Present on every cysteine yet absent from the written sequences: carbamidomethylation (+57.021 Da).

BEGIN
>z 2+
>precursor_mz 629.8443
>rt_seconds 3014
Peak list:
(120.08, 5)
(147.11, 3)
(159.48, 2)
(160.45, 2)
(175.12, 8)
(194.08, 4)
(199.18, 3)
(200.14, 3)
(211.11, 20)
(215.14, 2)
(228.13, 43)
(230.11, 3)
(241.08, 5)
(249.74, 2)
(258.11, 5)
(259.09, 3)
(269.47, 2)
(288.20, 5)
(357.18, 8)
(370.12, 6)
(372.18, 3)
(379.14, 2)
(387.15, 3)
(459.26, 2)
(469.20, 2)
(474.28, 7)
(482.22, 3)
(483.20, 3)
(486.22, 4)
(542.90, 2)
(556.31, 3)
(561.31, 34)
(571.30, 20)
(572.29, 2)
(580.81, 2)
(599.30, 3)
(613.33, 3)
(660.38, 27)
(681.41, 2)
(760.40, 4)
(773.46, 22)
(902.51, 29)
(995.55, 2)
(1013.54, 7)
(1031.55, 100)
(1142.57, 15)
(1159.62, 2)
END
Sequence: VQEELVSWLR
Assignment confidence: 0.99
Could also be: none close
Theoretical neutral mass: 1257.6717 Da; Precursor error: +1.8 ppm; Matched intensity: 86%; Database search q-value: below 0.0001; From protein: Mitogen-activated protein kinase kinase kinase nsy-1 (nsy-1, Q21029); Taxon: Caenorhabditis elegans; Neutral mass: 1257.674 Da; Order not shown by the fragments: none
Ion assignments:
m/z 175.12: y1
m/z 288.20: y2
m/z 474.28: y3
m/z 561.31: y4
m/z 660.38: y5
m/z 773.46: y6
m/z 902.51: y7
m/z 1031.55: y8
m/z 1159.62: y9
m/z 228.13: b2
m/z 357.18: b3
m/z 486.22: b4
m/z 599.30: b5
m/z 1013.54: y8-H2O
m/z 1142.57: y9-NH3
m/z 571.30: y9-H2O^2+
m/z 211.11: b2-NH3
m/z 469.20: b4-NH3
m/z 200.14: a2
m/z 230.11: internal QE-CO
m/z 241.08: internal EE-H2O
m/z 258.11: internal QE
m/z 259.09: internal EE
m/z 372.18: internal EEL
m/z 387.15: internal QEE

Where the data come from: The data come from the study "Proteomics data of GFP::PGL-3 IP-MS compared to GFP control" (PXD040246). Organism: Caenorhabditis elegans. Experimental condition: material: embryos; treatment: heat stress (26 °C); extract: GFP-Trap immunoprecipitation. The sample was digested using trypsin. MS/MS on Orbitrap Exploris 480, fragmentation by HCD.